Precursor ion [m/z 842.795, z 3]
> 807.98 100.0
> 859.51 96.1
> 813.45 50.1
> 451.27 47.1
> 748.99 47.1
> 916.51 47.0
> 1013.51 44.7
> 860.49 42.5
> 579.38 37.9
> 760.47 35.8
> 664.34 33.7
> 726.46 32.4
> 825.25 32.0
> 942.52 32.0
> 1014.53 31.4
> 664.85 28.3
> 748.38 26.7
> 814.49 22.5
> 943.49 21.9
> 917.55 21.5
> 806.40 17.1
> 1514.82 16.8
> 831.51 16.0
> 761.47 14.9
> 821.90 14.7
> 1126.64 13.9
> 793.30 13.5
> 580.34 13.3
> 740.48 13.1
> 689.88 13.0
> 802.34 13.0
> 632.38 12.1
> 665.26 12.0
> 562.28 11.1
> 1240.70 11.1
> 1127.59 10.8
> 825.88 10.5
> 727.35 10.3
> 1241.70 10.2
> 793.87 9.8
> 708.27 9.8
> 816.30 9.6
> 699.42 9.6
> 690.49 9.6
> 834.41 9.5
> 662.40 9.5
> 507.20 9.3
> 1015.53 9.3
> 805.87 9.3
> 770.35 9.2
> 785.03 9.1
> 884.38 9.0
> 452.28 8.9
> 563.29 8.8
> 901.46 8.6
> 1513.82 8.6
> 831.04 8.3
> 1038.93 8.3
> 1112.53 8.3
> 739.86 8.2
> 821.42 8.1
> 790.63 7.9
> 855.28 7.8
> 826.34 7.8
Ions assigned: 451.27: y1, 579.38: y2, 726.46: y3, 813.45: y4, 942.52: y5, 1013.51: y6, 1112.53: y7, 806.40: y12++, 834.41: y13++, 884.38: y14++, 632.38: b3, 760.47: b5, 859.51: b6, 916.51: b7, 1126.64: b9, 1240.70: b10, 664.34: b11++, 901.46: b16++, 831.51: a6, 748.38: b13-H2O++ or y11-H2O++, 1513.82: y11 or b13, 452.28: y1 iso1, 580.34: y2 iso1, 727.35: y3 iso1, 761.47: b5 iso1, 814.49: y4 iso1, 860.49: b6 iso1, 917.55: b7 iso1, 943.49: y5 iso1, 1014.53: y6 iso1, 1127.59: b9 iso1, 1241.70: b10 iso1
Ranked matches:
#1 (tmtpro)-DVLGAVGPLNSSVAESM(ox)QK(tmtpro) | 99%
Calculated monoisotopic mass: 2525.3656 Da
Matched intensity: 62%
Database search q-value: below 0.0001
Order not shown by the fragments: D1-L3, G4-A5, P8-L9

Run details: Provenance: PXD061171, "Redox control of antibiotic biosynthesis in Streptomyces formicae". Sample origin: Streptomyces formicae. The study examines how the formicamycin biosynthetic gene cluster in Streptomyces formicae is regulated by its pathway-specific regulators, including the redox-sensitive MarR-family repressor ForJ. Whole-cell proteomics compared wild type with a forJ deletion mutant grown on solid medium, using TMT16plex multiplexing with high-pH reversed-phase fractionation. Experimental condition: material: whole-cell biomass; medium: SFM agar; time: 5 days growth. The digestion used trypsin. The measurements used Orbitrap Eclipse as the mass spectrometer and CID for fragmentation. Fragment tolerance: 0.5 m/z.